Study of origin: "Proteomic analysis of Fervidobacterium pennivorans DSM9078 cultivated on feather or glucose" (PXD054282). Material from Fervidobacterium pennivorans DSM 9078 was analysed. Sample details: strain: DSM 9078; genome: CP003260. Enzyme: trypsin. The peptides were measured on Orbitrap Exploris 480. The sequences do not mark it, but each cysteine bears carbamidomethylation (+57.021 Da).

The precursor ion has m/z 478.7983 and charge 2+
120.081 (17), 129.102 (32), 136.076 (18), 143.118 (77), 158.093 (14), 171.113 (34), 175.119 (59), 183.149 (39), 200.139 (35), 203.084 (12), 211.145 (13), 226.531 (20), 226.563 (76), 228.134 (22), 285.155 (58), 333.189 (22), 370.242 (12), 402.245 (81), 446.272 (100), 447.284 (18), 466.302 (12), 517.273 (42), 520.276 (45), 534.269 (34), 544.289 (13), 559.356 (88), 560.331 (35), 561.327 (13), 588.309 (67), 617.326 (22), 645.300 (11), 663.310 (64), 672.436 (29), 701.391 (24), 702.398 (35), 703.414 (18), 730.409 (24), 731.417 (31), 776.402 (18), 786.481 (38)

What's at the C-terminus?
R, arginine.

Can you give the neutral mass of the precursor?
The value is 955.582 Da, the product of (m/z − 1.00728) and 2.

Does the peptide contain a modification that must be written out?
No, none.

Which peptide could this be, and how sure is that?
GLNLILTGR (high)

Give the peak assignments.
| m/z | ion |
|---|---|
| 143.118 | a2 |
| 158.093 | y1-17 |
| 171.113 | b2 |
| 175.119 | y1 |
| 285.155 | b3 |
| 333.189 | y3 |
| 446.272 | y4 |
| 559.356 | y5 |
| 672.436 | y6 |
| 786.481 | y7 |
Probable second peptide in the scan: KYDIPIIADGGIR [z=3] - y4 402.245, y5 517.273, b4 520.276, y6 588.309, b5 617.326, y7 701.391, b6 730.409